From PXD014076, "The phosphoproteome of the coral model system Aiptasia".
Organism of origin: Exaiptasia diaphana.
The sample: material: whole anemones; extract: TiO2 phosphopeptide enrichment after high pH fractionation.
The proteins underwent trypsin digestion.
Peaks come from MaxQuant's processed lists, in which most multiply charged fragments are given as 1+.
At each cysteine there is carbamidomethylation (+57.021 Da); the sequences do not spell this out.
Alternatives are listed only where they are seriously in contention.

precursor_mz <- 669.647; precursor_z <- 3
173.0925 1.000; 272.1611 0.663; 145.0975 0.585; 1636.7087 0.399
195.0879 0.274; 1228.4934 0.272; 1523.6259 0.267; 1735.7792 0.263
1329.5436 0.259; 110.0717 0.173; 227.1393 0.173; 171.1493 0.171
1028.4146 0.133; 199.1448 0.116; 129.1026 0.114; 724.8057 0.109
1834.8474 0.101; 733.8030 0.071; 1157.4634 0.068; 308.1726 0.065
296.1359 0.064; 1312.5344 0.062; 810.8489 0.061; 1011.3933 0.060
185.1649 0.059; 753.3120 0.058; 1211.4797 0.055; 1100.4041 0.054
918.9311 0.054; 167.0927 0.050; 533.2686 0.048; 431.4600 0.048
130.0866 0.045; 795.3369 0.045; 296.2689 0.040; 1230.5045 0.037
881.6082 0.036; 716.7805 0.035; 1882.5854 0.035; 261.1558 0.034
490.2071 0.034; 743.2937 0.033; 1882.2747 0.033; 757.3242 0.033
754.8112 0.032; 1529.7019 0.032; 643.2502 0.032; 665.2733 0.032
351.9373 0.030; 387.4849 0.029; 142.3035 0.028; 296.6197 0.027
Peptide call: TAVVIGHTAEGCQQGNTNK plus a sodium ion in place of a proton (+21.982 Da), site not determined (prob. 0.90)
Organism: Exaiptasia diaphana | Measured neutral mass: 2005.919 Da
Peak annotations: 173.0925 = b2 | 272.1611 = b3 | 145.0975 = a2 | 1636.7087 = y15 | 195.0879 = int GH | 1228.4934 = y11 | 1523.6259 = y14 | 1735.7792 = y16 | 1329.5436 = y12 | 110.0717 = immonium H | 171.1493 = int VV-CO | 199.1448 = int VV | 129.1026 = y1-H2O | 724.8057 = y13-H2O 2+ | 1834.8474 = y17 | 733.8030 = y13 2+ | 1157.4634 = y10 | 308.1726 = int IGH | 296.1359 = int GHT | 753.3120 = y14-H2O 2+ | 1211.4797 = y11-NH3 | 167.0927 = int GH-CO | 533.2686 = y5 | 130.0866 = y1-NH3 | 261.1558 = y2 | 665.2733 = y12 2+